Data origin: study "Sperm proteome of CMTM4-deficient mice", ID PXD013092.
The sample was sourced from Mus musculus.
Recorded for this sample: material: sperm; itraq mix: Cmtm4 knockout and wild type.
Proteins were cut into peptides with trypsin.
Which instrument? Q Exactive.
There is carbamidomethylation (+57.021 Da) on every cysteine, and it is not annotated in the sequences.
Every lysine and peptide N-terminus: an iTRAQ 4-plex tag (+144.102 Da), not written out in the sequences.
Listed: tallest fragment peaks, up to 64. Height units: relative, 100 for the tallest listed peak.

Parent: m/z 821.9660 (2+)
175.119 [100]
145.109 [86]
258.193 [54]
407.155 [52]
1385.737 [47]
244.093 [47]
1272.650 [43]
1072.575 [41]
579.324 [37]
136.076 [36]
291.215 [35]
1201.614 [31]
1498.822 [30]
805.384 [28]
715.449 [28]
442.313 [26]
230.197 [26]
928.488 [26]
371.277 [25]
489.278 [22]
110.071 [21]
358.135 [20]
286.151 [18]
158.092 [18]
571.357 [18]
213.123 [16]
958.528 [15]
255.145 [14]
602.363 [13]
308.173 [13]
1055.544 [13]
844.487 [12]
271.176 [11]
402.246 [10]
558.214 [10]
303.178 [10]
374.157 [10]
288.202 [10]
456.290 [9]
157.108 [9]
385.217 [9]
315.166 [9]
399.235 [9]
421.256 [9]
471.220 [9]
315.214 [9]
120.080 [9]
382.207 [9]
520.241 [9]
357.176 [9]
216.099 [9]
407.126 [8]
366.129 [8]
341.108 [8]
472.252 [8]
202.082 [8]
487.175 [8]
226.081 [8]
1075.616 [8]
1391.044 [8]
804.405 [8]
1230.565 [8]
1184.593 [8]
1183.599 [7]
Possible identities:
1) LLAENNEIISNIR: very strong, 99%
Chemical formula: C68[13C]3H123N20[15N]O23
Precursor mass error: +0.2 ppm
Explained intensity: 65%
Cleavages seen: 12 of 12
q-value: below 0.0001
Source protein: Alpha-mannosidase 2 (Man2a1, P27046)
Location: 61-73
Protein's organism: Mus musculus
Observed mass: 1641.917 Da
Annotation:
mz,ion
145.109,cleaved tag
157.108,y1-H2O
158.092,y1-NH3
175.119,y1
202.082,int SN
216.099,int EN-CO
226.081,int EN-H2O
230.197,a1
244.093,int EN
258.193,b1
271.176,y2-NH3
288.202,y2
315.166,int ISN
357.176,int NEI
358.135,int ENN
371.277,b2
385.217,y3-NH3
402.246,y3
442.313,b3
471.220,int NNEI
472.252,y4-NH3
487.175,int ENNE
489.278,y4
571.357,b4
602.363,y5
715.449,y6
844.487,y7
928.488,b7
958.528,y8
1055.544,y9-NH3
1072.575,y9
1183.599,y10-H2O
1184.593,y10-NH3
1201.614,y10
1272.650,y11
1385.737,y12